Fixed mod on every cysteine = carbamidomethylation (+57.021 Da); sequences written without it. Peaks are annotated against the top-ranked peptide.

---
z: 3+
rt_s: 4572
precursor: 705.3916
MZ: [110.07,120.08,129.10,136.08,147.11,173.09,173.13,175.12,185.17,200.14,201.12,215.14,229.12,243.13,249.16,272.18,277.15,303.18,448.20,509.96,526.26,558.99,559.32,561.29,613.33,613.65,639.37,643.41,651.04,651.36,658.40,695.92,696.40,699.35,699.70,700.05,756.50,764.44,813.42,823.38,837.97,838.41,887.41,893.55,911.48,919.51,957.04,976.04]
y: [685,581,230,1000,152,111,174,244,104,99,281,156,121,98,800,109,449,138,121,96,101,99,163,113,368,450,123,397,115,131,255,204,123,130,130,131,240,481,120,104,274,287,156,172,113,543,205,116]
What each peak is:
mz,ion
110.07,H immonium
120.08,F immonium
136.08,Y immonium
175.12,y1
249.16,a2
277.15,b2
448.20,internal-YFH
558.99,y13³⁺
639.37,y10²⁺
643.41,y5
651.04,y15³⁺
695.92,y11²⁺
756.50,y6
764.44,y12²⁺
837.97,y13²⁺
893.55,y7
919.51,y14²⁺
976.04,y15²⁺
Likeliest peptide: YLYFHLQQQHLIELIR
Chance of being right: 0.99
PTMs: none
Molecular formula: C101H152N26O24
Error: +2.7 ppm
Cleavages seen: 10 of 15
Protein match: Glucose-induced degradation protein 8 homolog (Gid8, Q9D7M1)
Taxon: Mus musculus
Order not shown by the fragments: I12-I15

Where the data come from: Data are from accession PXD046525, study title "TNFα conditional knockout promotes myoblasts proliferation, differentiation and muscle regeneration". Sample: Mus musculus. Sample conditions: material: primary myoblasts; genotype: floxed control (Tnf flox); time: 2 days differentiation; extract: cytoplasmic protein fraction. Digestion of the proteins employed trypsin. Data were collected with HCD fragmentation on Orbitrap Exploris 480.